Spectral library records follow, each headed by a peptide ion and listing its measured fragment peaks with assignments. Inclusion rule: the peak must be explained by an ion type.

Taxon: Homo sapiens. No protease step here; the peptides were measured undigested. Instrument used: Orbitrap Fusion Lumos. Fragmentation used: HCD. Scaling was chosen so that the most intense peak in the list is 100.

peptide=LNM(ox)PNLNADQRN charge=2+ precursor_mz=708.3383
200.139 4 a2+
212.103 4 int PN
228.134 23 b2+
311.171 5 b3-CH4SO+
375.170 15 b3+
417.221 23 y3+
521.259 8 y9++
532.246 6 y4+
562.775 7 y10-CH4SO++
586.266 6 b5+
594.776 6 y10++
603.284 8 y5+
676.335 10 precursor-CH4SO++
717.327 20 y6+
830.409 13 y7+
926.447 4 y8-H2O+
944.460 11 y8+
1024.484 15 y9-NH3+
1041.507 100 y9+
1124.544 4 y10-CH4SO+
1188.543 5 y10+
Estimated probability: 0.99

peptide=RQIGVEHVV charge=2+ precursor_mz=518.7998
110.071 23 imm(H)
217.155 5 y2+
237.135 2 int HV
267.109 2 int EH
354.213 4 y3+
401.719 2 b7-H2O++
402.215 2 b7-NH3++
410.725 100 b7++
455.271 2 b4+
460.259 20 b8++
509.794 7 precursor-H2O++
526.347 2 a5+
554.341 6 b5+
655.389 4 a6+
683.384 57 b6+
792.450 2 a7+
803.423 3 b7-NH3+
820.443 26 b7+
Estimated probability: 0.99

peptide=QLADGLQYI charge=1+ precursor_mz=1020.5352
132.101 12 y1+
136.075 24 imm(Y)
214.155 18 a2+
242.149 39 b2+
244.093 61 int ADG
286.139 18 int DGL
299.171 25 int GLQ
313.186 22 b3+
357.176 25 int LADG
405.214 22 y3-H2O+
410.203 27 b4-H2O+
411.187 18 b4-NH3+
414.198 22 int DGLQ
467.225 31 b5-H2O+
468.209 100 b5-NH3+
485.236 34 b5+
570.325 22 a6+
580.309 23 b6-H2O+
581.293 19 b6-NH3+
598.319 20 b6+
726.378 8 b7+
761.383 8 y7-H2O+
871.435 10 b8-H2O+
Estimated probability: 0.99

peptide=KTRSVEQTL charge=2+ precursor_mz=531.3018
132.102 18 y1+
187.108 6 int SV
215.139 9 y2-H2O+
230.113 6 int QT
233.150 58 y2+
343.198 10 y3-H2O+
351.202 9 b6++
406.224 11 b7-H2O++
406.717 35 b7-NH3++
415.230 54 b7++
456.749 51 b8-H2O++
465.754 86 b8++
522.296 64 precursor-H2O++
522.793 71 precursor-NH3++
572.352 17 b5+
684.371 9 b6-NH3+
701.398 48 b6+
801.457 11 a7+
812.426 14 b7-NH3+
829.453 100 b7+
832.450 6 y7+
912.488 13 b8-H2O+
915.488 9 y8-H2O+
916.480 9 y8-NH3+
930.502 16 b8+
933.499 30 y8+
Estimated probability: 0.99

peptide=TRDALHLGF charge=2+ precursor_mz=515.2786
110.072 18 imm(H)
120.081 3 imm(F)
166.087 7 y1+
171.113 4 int LG
223.108 8 y2+
223.156 1 int LH-CO
241.130 2 b2-NH3+
251.151 3 int LH
336.192 7 y3+
347.686 100 b6++
373.184 2 b3+
404.228 27 b7++
432.739 26 b8++
444.221 3 b4+
473.251 5 y4+
506.273 5 precursor-H2O++
529.310 6 a5+
557.305 48 b5+
666.369 7 a6+
677.338 1 b6-NH3+
694.364 59 b6+
772.400 2 y7+
779.454 1 a7+
807.449 2 b7+
Estimated probability: 0.99

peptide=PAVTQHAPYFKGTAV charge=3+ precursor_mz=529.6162
110.071 37 imm(H)
118.086 7 y1+
120.081 15 imm(F)
136.076 11 imm(Y)
141.102 24 a2+
169.097 26 b2+
189.123 6 y2+
230.113 5 int TQ
233.128 7 int PY-CO
261.123 10 int PY
268.166 13 b3+
276.171 10 int FK
317.669 100 b6++
353.188 33 b7++
367.172 6 int TQH
408.192 8 int PYF
438.210 8 int TQHA
441.739 25 y8++
475.288 14 y5+
479.262 8 b5-H2O+
497.272 26 b5+
536.287 11 int PYFK
537.279 16 y10-NH3++
545.789 6 y10++
606.341 5 a6+
622.356 16 y6+
634.331 18 b6+
660.341 7 y12++
694.357 10 int PYFKGT
705.368 16 b7+
709.874 12 y13++
745.394 14 y14++
785.421 11 y7+
864.460 11 y8-H2O+
882.472 78 y8+
953.509 11 y9+
1090.569 6 y10+
Estimated probability: 0.99